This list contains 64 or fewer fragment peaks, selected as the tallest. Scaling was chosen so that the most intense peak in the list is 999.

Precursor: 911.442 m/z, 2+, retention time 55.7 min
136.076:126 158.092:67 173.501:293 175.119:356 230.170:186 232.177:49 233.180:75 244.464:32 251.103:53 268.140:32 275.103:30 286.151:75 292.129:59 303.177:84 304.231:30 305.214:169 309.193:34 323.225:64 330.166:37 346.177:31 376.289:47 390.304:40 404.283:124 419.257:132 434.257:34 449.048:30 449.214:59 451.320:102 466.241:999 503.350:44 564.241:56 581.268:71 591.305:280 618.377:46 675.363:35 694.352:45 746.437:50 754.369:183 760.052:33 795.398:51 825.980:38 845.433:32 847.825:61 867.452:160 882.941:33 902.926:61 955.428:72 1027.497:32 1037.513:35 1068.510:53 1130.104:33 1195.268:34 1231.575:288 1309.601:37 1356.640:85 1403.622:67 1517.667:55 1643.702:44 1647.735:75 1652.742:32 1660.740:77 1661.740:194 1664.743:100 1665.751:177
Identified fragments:
y1	175.119
y2	303.177
y3	466.241
y4	581.268
y5	694.352
y6	795.398
y7	955.428
y8	1068.510
y9	1231.575
y11	1403.622
b1	419.257
b3	591.305
b4	754.369
b5	867.452
b9	1356.640
y1-NH3	158.092
y2-NH3	286.151
y3-NH3	449.214
y4-NH3	564.241
precursor-NH3++	902.926
internal-YQ	292.129
internal-TLD	330.166
imm. Y	136.076
cleaved tag	305.214
Proposed sequence: (tmtpro)-NGDYLC(cam)TLDYQR
How sure: 99%
Close rivals: none in contention
Formula: C72[13C]7H121N19[15N]2O26S
Monoisotopic mass: 1820.8688 Da
Matched intensity: 58%
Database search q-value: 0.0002
Stretches of unproven order: G2-D3

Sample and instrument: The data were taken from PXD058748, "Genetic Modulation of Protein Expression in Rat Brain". The sample originates from Rattus norvegicus. The sample: material: whole brain. Cleaved with trypsin. The fragmentation method was HCD, and the measurements were made on Orbitrap Fusion.